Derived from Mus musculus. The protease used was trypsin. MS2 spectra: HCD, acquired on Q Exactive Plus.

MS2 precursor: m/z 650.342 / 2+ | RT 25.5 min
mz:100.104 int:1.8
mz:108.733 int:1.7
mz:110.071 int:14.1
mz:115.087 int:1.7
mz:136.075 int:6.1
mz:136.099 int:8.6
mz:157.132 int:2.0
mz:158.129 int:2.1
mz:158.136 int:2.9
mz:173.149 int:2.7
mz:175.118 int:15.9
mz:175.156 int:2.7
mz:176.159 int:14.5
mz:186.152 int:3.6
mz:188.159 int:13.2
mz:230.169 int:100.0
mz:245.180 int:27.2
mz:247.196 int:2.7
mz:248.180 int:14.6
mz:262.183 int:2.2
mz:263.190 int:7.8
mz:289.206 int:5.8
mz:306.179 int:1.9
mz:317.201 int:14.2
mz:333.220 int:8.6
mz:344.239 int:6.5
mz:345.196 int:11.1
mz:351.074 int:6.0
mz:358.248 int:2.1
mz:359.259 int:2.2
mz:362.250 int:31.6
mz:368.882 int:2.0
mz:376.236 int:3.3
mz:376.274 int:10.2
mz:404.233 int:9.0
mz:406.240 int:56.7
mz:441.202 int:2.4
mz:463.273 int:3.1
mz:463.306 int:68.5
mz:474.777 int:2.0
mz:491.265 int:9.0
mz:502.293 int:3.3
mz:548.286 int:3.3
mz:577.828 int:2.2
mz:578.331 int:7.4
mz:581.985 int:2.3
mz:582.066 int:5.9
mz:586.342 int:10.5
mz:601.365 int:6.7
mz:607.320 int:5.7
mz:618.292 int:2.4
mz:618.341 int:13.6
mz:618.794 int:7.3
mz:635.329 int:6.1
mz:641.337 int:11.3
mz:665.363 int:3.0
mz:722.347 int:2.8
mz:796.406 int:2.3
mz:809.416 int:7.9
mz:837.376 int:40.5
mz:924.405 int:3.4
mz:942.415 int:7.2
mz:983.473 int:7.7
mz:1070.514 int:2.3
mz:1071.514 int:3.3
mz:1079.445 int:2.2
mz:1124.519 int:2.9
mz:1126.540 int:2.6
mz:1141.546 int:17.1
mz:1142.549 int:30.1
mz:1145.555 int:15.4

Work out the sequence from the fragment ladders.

The neutral mass calculated from the precursor m/z 650.342 and charge 2+ is 1298.669 Da.

We read the y series from the C-terminus, starting from water plus a proton (19.018):
y1 376.274: +357.256 = K(+229.16)
y2 463.306: +87.032 = S
y3 578.331: +115.025 = D
y4 665.363: +87.032 = S
y6 809.416: +144.053 = a gap that could be G + S
y8 983.473: +174.057 = tentatively S + S
Intact peptide (MH+) less the final y ion: 316.20 = S with the terminal +229.16

The b ions, taken from the N-terminus, build up from a proton (1.007):
b1 317.201: +316.194 = S with the terminal +229.16
b2 404.233: +87.032 = S
b3 491.265: +87.032 = S
b4 548.286: +57.021 = G
b6 722.347: +174.061 = tentatively S + S
b7 837.376: +115.029 = D
b8 924.405: +87.029 = S
Interval from the last b ion to the full peptide (MH+ less H2O): 357.26 = K(+229.16)

Joining the ladders at b 548.286 and y 665.363: 87.03 = S

Peptide match [TMT6plex]-SSSGSSDSK[TMT6plex]; calc. mass 1298.672 Da.

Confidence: secure
Peak assignments: tag ion (230.169), y(2) (463.306), b(7) (837.376), b(1) (317.201), precursor-H2O++ (641.337), y(1) (376.274), b(2) (404.233), b(3) (491.265), y(6) (809.416), y(8) (983.473), y(3) (578.331), a(1) (289.206), b(8) (924.405), b(4) (548.286), a(2) (376.236), a(3) (463.273), y(4) (665.363), b(6) (722.347)